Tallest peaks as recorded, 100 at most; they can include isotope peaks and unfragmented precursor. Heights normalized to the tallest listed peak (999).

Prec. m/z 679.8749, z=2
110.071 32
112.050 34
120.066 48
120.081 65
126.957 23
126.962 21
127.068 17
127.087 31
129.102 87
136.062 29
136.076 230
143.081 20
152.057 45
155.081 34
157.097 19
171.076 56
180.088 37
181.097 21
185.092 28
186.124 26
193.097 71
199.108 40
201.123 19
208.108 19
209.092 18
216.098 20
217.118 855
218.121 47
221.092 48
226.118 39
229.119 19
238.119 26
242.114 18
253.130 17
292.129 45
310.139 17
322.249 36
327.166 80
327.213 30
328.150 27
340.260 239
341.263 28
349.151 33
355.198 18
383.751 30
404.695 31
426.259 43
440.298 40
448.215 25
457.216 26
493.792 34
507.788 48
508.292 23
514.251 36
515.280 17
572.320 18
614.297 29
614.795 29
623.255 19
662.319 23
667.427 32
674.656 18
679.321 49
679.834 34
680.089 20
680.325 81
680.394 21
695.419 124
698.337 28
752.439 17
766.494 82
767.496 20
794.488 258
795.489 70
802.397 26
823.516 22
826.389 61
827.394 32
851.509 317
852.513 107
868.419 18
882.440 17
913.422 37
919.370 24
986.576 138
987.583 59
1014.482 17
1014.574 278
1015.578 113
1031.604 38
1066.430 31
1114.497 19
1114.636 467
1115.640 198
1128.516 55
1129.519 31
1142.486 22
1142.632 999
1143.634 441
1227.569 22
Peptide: LGRIPSAVGYQPT (confidence 0.99)
PTMs: none
Chemical formula: C61H99N17O18
Theoretical neutral mass: 1357.7354 Da
Bonds covered: 8 of 12
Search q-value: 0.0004
Explained peaks: 120.066 (y1); 217.118 (y2); 327.213 (b3); 440.298 (b4); 695.419 (b7); 794.488 (b8); 851.509 (b9); 426.259 (b9²⁺); 1014.574 (b10); 507.788 (b10²⁺); 1142.632 (b11); 199.108 (y2-H2O); 327.166 (y3-H2O); 328.150 (y3-NH3); 667.427 (a7); 766.494 (a8); 823.516 (a9); 986.576 (a10); 1114.636 (a11); 129.102 (VG-CO internal); 157.097 (VG internal); 185.092 (PS internal); 193.097 (GY-CO internal); 221.092 (GY internal); 226.118 (QP internal); 292.129 (YQ internal); 349.151 (GYQ internal); 355.198 (PSAV internal); 136.076 (imm Y); 218.121 (y2 13C); 508.292 (b10²⁺ 13C); 767.496 (a8 13C); 795.489 (b8 13C); 852.513 (b9 13C); 987.583 (a10 13C); 1015.578 (b10 13C); 1115.640 (a11 13C); 1143.634 (b11 13C)

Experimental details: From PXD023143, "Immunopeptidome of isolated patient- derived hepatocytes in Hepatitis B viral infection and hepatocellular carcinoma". Sample source (organism): Homo sapiens. The sample: extract: HLA-I bound peptides (immunoprecipitation). Measurement was carried out with no protease digestion. Peptides were fragmented with HCD and the spectra were recorded on Orbitrap Fusion Lumos.